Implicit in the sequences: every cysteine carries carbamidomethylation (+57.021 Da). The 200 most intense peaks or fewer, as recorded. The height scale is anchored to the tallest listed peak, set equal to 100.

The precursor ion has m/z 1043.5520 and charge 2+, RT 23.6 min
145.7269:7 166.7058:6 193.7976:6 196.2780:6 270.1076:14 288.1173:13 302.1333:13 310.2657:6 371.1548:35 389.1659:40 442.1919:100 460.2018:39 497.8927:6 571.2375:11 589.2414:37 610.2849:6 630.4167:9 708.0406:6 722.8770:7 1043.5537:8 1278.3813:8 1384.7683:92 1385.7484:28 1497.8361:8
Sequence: (+42.01)-SSATAEIPDDLNSLTVVALK (0.90)
PTMs: acetylation on the N-terminus; Explained intensity: 80%; Bonds covered: 6 of 19; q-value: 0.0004; Source protein: SAP DNA-binding domain-containing protein (DDB_G0279639, Q54WI5); Location: 2-21; Measured neutral mass: 2085.089 Da; Residues whose order the peaks leave open: S1-A3, P8-L14, T15-K20
Marked peaks: 630.42 y6 | 1384.77 y13 | 1497.84 y14 | 288.12 b3 | 389.17 b4 | 460.20 b5 | 589.24 b6 | 270.11 b3-H2O | 371.15 b4-H2O | 442.19 b5-H2O | 571.24 b6-H2O | 302.13 int TAE

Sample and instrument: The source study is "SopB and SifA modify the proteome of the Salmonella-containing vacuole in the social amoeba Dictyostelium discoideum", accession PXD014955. Species listed for the study: Dictyostelium discoideum and Salmonella enterica subsp. enterica serovar Typhimurium str. 14028S. enzyme=trypsin. Instrument used: Q Exactive. Fragmentation used: HCD.